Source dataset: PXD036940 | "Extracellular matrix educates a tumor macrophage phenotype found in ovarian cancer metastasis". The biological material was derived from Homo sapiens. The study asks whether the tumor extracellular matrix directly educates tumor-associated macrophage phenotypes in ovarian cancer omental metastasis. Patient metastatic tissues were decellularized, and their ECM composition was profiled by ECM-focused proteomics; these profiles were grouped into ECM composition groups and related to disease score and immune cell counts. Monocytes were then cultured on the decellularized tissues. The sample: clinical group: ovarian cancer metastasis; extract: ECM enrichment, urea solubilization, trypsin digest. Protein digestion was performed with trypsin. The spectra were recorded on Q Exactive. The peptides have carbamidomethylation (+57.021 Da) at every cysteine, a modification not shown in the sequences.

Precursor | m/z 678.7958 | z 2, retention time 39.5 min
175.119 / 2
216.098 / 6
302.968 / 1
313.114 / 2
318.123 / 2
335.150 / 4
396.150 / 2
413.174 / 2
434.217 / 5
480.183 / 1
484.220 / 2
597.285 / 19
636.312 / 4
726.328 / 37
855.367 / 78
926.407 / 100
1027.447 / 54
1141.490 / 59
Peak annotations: y7 at 926.407; y6 at 855.367; y9 at 1141.490; y8 at 1027.447; y5 at 726.328; y4 at 597.285; b2 at 216.098; y3 at 434.217; y2 at 335.150; y2-NH3 at 318.123; b4-H2O at 413.174; y1 at 175.119; b5-H2O at 484.220; b3-NH3 at 313.114
Peptide call: TNNTAEEYVCR (prob. 0.99)
Modifications: only the fixed ones
Theoretical neutral mass: 1355.5776 Da
Error: -0.4 ppm
Share of listed intensity explained: 98%
Backbone bonds with an ion: 9 of 10
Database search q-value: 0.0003
From protein: Protein-glutamine gamma-glutamyltransferase 2 (TGM2, P21980)
Position in protein: 496-506
Organism: Homo sapiens